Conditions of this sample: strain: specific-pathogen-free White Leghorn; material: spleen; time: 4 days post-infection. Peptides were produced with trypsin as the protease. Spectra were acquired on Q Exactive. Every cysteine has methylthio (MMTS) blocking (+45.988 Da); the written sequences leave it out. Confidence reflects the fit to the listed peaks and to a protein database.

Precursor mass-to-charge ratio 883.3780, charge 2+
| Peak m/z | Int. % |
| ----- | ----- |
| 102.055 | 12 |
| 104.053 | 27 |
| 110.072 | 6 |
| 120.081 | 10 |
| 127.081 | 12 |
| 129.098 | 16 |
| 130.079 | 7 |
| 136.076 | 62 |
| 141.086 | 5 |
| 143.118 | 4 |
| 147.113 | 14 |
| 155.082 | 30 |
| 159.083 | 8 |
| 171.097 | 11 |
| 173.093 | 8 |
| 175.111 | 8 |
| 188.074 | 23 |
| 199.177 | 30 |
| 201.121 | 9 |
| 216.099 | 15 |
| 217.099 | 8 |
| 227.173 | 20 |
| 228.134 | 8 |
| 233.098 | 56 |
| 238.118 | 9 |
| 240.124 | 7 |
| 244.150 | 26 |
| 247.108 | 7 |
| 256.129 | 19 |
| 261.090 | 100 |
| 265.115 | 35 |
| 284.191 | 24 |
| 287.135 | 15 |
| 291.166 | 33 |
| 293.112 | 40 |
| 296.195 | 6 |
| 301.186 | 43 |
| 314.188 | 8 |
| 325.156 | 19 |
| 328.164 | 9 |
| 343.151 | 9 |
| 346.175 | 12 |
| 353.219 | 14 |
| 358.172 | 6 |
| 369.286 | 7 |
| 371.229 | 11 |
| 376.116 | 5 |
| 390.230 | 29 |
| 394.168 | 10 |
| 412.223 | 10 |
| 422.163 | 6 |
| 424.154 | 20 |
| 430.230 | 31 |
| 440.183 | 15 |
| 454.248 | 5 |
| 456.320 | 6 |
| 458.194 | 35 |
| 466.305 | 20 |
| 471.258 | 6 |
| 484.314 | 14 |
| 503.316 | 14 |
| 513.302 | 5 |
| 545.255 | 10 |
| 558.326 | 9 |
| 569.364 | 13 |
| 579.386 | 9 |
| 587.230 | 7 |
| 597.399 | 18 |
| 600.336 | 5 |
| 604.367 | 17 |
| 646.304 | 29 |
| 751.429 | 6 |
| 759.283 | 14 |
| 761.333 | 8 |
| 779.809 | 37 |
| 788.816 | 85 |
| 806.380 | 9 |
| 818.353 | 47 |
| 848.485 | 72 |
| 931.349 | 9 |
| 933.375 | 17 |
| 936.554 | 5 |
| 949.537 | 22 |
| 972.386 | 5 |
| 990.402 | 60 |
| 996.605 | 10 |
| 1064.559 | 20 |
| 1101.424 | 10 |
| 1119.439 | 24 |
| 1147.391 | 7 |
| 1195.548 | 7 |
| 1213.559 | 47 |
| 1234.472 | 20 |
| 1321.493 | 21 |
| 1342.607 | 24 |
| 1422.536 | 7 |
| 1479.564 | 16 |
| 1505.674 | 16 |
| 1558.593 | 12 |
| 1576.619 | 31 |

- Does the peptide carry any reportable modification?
  The answer is no.

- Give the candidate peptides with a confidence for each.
  MEYECDTPFTLVGSK
Reliability: near certain, 99%

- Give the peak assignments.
  * 102.055 = immonium E
* 104.053 = immonium M
* 120.081 = immonium F
* 136.076 = immonium Y
* 147.113 = y1
* 233.098 = a2
* 261.090 = b2
* 291.166 = y3
* 328.164 = internal TPF-H2O
* 346.175 = internal TPF
* 371.229 = internal TLVG
* 390.230 = y4
* 424.154 = b3
* 503.316 = y5
* 558.326 = internal PFTLV
* 604.367 = y6
* 751.429 = y7
* 848.485 = y8
* 949.537 = y9
* 1064.559 = y10
* 1195.548 = y11-H2O
* 1213.559 = y11
* 1342.607 = y12
* 1505.674 = y13

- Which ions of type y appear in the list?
  y1, y3, y4, y5, y6, y7, y8, y9, y10, y11, y12 and y13.

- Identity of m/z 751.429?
  m/z 751.429, ion y7, the last 7 residues (FTLVGSK), charge 1+.

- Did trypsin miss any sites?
  No, none.